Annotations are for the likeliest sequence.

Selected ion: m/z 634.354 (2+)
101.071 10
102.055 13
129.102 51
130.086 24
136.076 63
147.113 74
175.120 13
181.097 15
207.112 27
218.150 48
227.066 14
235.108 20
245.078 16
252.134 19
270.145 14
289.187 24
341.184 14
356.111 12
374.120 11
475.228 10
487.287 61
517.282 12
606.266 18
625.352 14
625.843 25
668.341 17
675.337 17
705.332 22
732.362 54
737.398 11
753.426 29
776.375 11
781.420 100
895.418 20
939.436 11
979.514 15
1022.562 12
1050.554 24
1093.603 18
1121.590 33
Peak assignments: 147.113 y1 +K, 218.150 y2 +A, 289.187 y3 +A, 487.287 y5 +PT, 668.341 b6, 781.420 b7 +I, 979.514 b9 +PT, 1050.554 b10 +A, 1121.590 b11 +A, 129.102 y1-18, 130.086 y1-17, 1093.603 y11-18, 753.426 a7, 1022.562 a10, 625.352 p-18^2+, 625.843 p-17^2+, 252.134 PTA-18 internal, 270.145 PTA internal, 341.184 PTAA internal, 102.055 E immonium
Call: RPSPETIPTAAK
Match probability: 0.90
Chemical formula: C55H94N16O18
Intensity explained: 62%
Protein: Branched-chain-amino-acid aminotransferase (ilvE, A1B595)
Residues: 147-158
Protein's organism: Paracoccus denitrificans
Observed mass: 1266.693 Da
Order not fixed by the main ion series: R1-T6, P8-T9

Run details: The sample was obtained from Paracoccus denitrificans SD1. Sample conditions: material: cells. The peptides come from proteins digested with trypsin. The instrument was Orbitrap Exploris 480, and the fragmentation method was HCD.